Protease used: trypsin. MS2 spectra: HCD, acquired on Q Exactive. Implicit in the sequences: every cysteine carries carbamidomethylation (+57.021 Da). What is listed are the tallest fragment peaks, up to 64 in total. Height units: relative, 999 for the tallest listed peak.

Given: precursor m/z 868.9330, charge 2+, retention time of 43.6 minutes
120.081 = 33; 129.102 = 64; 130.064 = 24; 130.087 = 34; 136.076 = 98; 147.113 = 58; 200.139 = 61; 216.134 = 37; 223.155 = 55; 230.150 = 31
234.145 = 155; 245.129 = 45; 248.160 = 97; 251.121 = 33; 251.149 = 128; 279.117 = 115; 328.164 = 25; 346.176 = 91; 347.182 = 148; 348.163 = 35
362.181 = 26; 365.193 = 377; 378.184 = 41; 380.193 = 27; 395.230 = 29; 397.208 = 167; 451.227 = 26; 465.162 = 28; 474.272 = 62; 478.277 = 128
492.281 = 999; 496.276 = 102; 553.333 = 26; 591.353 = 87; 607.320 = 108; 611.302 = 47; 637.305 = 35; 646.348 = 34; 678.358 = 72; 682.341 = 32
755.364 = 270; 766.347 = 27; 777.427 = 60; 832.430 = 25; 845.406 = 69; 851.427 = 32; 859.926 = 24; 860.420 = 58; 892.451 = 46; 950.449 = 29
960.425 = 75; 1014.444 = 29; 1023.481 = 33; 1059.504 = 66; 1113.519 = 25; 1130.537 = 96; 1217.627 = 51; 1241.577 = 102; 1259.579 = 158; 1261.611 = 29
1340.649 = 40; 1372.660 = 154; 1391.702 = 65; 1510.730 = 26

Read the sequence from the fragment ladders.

For precursor m/z 868.9330 and charge 2+: neutral mass 1735.851 Da.

y series from the C-terminal end, starting value H2O + H+ (19.018):
y1 147.113: +128.095 = K
y2 234.145: +87.032 = S
y3 397.208: +163.063 = Y
y4 496.276: +99.068 = V
y5 611.302: +115.026 = D
y6 682.341: +71.039 = A
y7 845.406: +163.065 = Y
y8 960.425: +115.019 = D
y9 1059.504: +99.079 = V
y10 1130.537: +71.033 = A
y11 1259.579: +129.042 = E
y12 1372.660: +113.081 = L/I
Final y -> MH+: 364.20 = an unread stretch

Reading the b ions from the N-terminus, with a proton (1.007) as the start:
b ion 365.193: +364.186 = an unread stretch
b ion 478.277: +113.084 = L/I
b ion 607.320: +129.043 = E
b ion 678.358: +71.038 = A
b ion 777.427: +99.069 = V
b ion 892.451: +115.024 = D
b ion 1241.577: +349.126 = a gap that could be W + Y
b ion 1340.649: +99.072 = V
Beyond the last b ion, up to the whole peptide (MH+, less water): 378.20 = an unread stretch

The steps fix [gap 364.186]LEAVDYADVYSK, where a mass stands for residues that they leave open. Each L may be isoleucine.

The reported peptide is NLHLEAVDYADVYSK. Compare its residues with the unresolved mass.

- NLH: calculated 364.186, observed 364.186
Total: 1735.842 Da calculated, 1735.851 Da from the precursor.

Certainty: 90%
Explained peaks:
365.19,b3
755.36,y13(2+)
397.21,y3
1259.58,y11
234.15,y2
1372.66,y12
347.18,b3-H2O
478.28,b4
251.15,int LH
607.32,b5
496.28,y4
1241.58,b11
136.08,Y immonium
1130.54,y10
960.43,y8
678.36,b6
845.41,y7
1059.50,y9
129.10,y1-H2O
200.14,a2
777.43,b7
147.11,y1
860.42,parent-NH3(2+)
223.16,int LH-CO
611.30,y5
892.45,b8
1340.65,b12
216.13,y2-H2O
348.16,b3-NH3
130.09,y1-NH3
682.34,y6
465.16,int DYAD
380.19,int HLE
362.18,int HLE-H2O
451.23,int HLEA
1113.52,y10-NH3
859.93,parent-H2O(2+)